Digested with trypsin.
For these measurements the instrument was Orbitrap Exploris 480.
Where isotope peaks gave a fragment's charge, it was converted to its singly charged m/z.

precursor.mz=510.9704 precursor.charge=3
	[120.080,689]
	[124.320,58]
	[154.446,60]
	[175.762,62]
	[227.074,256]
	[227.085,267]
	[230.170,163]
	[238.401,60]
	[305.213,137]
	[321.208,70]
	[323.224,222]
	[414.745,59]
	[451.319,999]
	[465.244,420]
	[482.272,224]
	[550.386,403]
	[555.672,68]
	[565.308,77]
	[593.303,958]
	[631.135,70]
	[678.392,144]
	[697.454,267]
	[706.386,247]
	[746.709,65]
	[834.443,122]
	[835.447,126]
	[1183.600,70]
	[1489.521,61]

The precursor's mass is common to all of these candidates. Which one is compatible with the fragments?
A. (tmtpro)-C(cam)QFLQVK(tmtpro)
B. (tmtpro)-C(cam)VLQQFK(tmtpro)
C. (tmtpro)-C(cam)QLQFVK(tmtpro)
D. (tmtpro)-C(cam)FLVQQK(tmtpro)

Answer C: (tmtpro)-C(cam)QLQFVK(tmtpro). Series b and y, matched ions: 4 for A, 2 for B, 7 for C and 2 for D.

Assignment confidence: almost certain
What each peak is:
120.080  imm. F
305.213  intact tag
451.319  y1+
465.244  b1+
550.386  y2+
565.308  a2+
593.303  b2+
678.392  a3+
697.454  y3+
706.386  b3+
834.443  b4+
835.447  b4+ M+1